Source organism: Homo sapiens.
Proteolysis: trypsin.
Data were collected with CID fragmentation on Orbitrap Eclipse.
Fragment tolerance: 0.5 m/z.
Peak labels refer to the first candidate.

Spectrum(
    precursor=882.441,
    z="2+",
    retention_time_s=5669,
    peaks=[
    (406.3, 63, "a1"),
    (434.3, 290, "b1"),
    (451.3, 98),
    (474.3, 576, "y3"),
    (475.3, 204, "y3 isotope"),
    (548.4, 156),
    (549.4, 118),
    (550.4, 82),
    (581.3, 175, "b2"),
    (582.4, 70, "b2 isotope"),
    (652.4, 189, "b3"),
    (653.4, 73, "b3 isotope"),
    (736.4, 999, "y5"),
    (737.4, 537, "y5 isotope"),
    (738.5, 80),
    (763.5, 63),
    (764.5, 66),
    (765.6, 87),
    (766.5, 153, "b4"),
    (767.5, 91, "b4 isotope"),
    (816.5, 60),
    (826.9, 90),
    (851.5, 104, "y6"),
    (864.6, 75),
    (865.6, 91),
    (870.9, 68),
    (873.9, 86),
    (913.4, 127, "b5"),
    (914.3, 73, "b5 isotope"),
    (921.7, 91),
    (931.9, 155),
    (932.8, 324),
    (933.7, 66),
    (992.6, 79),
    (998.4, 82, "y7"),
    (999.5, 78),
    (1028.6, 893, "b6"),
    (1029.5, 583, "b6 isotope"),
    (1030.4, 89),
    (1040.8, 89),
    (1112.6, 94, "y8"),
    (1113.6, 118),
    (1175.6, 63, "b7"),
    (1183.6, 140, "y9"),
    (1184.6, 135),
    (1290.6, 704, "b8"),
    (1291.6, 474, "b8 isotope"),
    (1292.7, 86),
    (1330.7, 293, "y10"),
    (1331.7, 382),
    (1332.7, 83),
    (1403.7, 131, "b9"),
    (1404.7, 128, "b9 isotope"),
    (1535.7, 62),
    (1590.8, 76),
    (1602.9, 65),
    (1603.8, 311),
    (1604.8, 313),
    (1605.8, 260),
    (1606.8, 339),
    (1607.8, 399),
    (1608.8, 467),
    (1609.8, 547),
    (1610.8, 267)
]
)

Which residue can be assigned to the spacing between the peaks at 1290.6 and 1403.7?
Taking the difference yields 113.1, in agreement with leucine or isoleucine (L/I), residue mass 113.1.

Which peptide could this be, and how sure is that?
[TMTpro]-EFANFDFDIWR [99%]

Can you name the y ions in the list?
y3, y5, y6, y7, y8, y9 and y10.

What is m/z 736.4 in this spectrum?
m/z 736.4 corresponds to y5, i.e. the last 5 residues (FDIWR), charge 1+.

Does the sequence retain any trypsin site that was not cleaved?
Zero missed sites.

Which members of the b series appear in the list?
b1, b2, b3, b4, b5, b6, b7, b8 and b9.